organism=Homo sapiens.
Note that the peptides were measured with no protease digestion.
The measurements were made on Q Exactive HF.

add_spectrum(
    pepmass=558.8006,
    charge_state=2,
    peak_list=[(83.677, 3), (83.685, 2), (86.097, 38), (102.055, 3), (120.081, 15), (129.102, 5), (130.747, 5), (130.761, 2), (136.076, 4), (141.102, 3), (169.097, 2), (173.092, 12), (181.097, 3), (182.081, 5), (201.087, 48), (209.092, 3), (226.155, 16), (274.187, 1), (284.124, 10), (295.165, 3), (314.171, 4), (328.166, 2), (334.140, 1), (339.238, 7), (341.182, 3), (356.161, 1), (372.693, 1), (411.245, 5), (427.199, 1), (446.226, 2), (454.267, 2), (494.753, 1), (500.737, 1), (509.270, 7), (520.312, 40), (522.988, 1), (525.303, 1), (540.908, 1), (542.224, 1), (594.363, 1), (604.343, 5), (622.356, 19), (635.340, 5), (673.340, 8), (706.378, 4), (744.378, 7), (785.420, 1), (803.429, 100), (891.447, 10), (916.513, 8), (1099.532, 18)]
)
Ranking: {"AEIPADPKLY": "confident"}
Error: +0.3 ppm
Backbone bonds with an ion: 7 of 9
Protein match: Dedicator of cytokinesis protein 8 (DOCK8, Q8NF50)
Position in protein: 1998-2007
Taxon: Homo sapiens
Order taken from the database: A1-E2, P7-K8
Identified fragments:
m/z 86.10: imm(L/I)
m/z 102.06: imm(E)
m/z 136.08: imm(Y)
m/z 141.10: internal PA-CO
m/z 169.10: internal PA
m/z 173.09: a2
m/z 182.08: y1
m/z 201.09: b2
m/z 226.16: internal PK
m/z 284.12: internal PAD
m/z 295.17: y2
m/z 314.17: b3
m/z 339.24: internal PKL
m/z 341.18: internal DPK
m/z 454.27: internal DPKL
m/z 509.27: internal PADPK
m/z 520.31: y4
m/z 622.36: internal PADPKL
m/z 635.34: y5
m/z 706.38: y6
m/z 785.42: y7-H2O
m/z 803.43: y7
m/z 916.51: y8